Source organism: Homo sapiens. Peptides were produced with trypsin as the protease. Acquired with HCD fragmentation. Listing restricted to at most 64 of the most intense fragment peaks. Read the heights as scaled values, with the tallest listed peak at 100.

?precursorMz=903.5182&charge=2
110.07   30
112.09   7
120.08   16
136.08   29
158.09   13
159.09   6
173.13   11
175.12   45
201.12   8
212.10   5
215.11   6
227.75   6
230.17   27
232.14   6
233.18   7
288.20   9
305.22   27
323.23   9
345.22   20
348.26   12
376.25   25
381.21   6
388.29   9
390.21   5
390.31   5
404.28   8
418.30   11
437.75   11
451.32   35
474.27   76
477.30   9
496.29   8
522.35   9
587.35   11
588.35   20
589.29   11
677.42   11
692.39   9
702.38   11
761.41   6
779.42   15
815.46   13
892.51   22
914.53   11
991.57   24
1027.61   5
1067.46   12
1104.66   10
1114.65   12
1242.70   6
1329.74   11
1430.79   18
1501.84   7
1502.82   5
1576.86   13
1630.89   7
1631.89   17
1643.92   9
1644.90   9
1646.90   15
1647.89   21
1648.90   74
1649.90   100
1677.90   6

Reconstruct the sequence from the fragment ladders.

The 2+ precursor ion, m/z 903.5182, has neutral mass 1805.022 Da.

Reading the y ions from the C-terminus, with water plus a proton (19.018) as the start:
y1 175.12: +156.10 = R
y2 232.14: +57.02 = G
y3 345.22: +113.08 = L/I
y4 474.27: +129.05 = E
y5 589.29: +115.02 = D
y6 702.38: +113.09 = L/I
y7 815.46: +113.08 = L/I
y8 914.53: +99.07 = V
y9 1027.61: +113.08 = L/I
y10 1114.65: +87.04 = S
y11 1242.70: +128.05 = Q
y12 1329.74: +87.04 = S
y13 1430.79: +101.05 = T
Step from the last y ion to MH+: 375.24 = A with the terminal +304.21

Start at 1.007 (a proton) and follow the b series from the N-terminus:
b1 376.25: +375.24 = A with the terminal +304.21
b2 477.30: +101.05 = T
b4 692.39: +215.09 = tentatively N + T, or Q + S, order unknown
b5 779.42: +87.03 = S
b6 892.51: +113.09 = L/I
b7 991.57: +99.06 = V
b8 1104.66: +113.09 = L/I

The matching sequence is [TMTpro]-ATSQSLVILDELGR, which has a calculated mass of 1805.022 Da. The steps do not tell L from I, so the letters chosen there are not shown by the ladders.

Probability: 0.99
Interpreted peaks: 474.27 -> y4+, 175.12 -> y1+, 305.22 -> intact tag, 376.25 -> b1+, 991.57 -> b7+, 892.51 -> b6+, 345.22 -> y3+, 1430.79 -> y13+, 779.42 -> b5+, 158.09 -> y1-NH3+, 815.46 -> y7+, 348.26 -> a1+, 1114.65 -> y10+, 589.29 -> y5+, 914.53 -> y8+, 1329.74 -> y12+, 702.38 -> y6+, 1104.66 -> b8+, 477.30 -> b2+, 692.39 -> b4+, 112.09 -> immonium R-NH3, 215.11 -> y2-NH3+, 761.41 -> b5-H2O+, 232.14 -> y2+, 1242.70 -> y11+, 1027.61 -> y9+